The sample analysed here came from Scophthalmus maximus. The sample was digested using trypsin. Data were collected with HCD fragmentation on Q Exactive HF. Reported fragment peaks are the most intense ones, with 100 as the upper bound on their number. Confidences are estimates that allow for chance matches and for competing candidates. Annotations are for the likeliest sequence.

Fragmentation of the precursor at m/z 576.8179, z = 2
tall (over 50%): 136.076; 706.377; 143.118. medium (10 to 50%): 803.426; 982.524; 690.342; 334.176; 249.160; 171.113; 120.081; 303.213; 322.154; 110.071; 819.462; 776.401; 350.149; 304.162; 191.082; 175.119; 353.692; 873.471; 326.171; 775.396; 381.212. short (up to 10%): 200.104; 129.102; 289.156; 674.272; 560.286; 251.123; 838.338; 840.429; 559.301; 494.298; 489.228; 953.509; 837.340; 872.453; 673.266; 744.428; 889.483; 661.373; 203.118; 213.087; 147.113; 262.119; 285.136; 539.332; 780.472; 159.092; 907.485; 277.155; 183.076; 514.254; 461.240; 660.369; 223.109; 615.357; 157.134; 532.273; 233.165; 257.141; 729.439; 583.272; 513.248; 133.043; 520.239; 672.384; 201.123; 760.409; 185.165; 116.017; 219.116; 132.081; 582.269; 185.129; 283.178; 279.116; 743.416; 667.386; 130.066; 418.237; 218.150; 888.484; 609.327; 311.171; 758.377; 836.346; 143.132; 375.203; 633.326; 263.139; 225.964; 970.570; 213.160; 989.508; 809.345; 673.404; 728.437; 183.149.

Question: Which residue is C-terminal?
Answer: K (lysine).

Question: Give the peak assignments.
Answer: 147.113 -> y1+ +K, 218.150 -> y2+ +A, 381.212 -> y3+ +Y, 494.298 -> y4+ +I, 609.327 -> y5+ +D, 706.377 -> y6+ +P, 353.692 -> y6++, 819.462 -> y7+ +I, 982.524 -> y8+ +Y, 171.113 -> b2+ +AV, 334.176 -> b3+ +Y, 129.102 -> y1-H2O+, 201.123 -> y2-NH3+, 143.118 -> a2+, 213.087 -> internal-PD, 249.160 -> internal-YI-CO, 263.139 -> internal-VY, 277.155 -> internal-YI, 326.171 -> internal-IPD, 136.076 -> imm Y

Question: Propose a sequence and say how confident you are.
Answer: AVYIPDIYAK (prob. 0.99)
Another precursor seems to contribute: HFIDC(cam)YLDELDKR, charge 3, m/z 575.27; its peaks: 175.119 -> y1+, 285.136 -> b2+, 303.213 -> y2+, 513.248 -> b4+, 660.369 -> y5+, 775.396 -> y6+, 888.484 -> y7+